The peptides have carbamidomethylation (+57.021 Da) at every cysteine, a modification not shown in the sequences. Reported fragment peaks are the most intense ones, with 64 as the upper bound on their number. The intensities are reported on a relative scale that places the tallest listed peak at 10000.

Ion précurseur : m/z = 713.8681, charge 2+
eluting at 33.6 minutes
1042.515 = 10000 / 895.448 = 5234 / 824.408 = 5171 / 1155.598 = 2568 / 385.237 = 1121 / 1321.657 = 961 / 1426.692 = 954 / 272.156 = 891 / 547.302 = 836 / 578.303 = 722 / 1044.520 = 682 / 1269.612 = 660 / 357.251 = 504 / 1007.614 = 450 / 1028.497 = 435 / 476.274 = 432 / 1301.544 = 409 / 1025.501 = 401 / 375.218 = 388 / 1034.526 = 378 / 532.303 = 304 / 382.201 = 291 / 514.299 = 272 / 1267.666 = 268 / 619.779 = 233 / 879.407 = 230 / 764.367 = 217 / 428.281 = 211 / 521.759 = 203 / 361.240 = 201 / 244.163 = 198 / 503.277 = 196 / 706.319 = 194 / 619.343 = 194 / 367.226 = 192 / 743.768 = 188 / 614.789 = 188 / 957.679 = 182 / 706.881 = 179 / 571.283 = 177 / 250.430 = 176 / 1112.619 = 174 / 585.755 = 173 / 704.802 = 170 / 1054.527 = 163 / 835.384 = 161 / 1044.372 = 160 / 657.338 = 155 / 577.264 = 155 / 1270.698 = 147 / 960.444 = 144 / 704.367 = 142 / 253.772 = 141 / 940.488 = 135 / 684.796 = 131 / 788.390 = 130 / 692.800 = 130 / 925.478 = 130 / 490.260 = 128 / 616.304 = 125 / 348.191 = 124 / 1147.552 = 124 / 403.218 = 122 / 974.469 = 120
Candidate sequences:
  SALLFAYNATLDK - highly likely
Modified residues: none; Precursor error: -20.1 ppm; Share of listed intensity explained: 72%; Bonds covered: 7 of 12; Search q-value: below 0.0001; From protein: Uncharacterized protein (PDIGIT_LOCUS10217, A0A9W4UKR6); Observed mass: 1425.722 Da; Order taken from the database: S1-L3, Y7-N8, L11-K13
Fragment assignments:
  375.218 y3
  476.274 y4
  547.302 y5
  824.408 y7
  895.448 y8
  1042.515 y9
  521.759 y9^2
  1155.598 y10
  578.303 y10^2
  272.156 b3
  385.237 b4
  532.303 b5
  1025.501 y9-NH3
  367.226 b4-H2O
  514.299 b5-H2O
  1034.526 b10-H2O
  244.163 a3

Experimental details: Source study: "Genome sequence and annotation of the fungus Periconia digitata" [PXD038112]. The sample was taken from Periconia digitata. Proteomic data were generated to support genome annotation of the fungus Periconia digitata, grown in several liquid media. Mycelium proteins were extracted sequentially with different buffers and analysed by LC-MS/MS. Sample details: strain: Y3 (CNCM I-4278); material: mycelium. Protease: trypsin. Acquisition instrument: timsTOF Pro.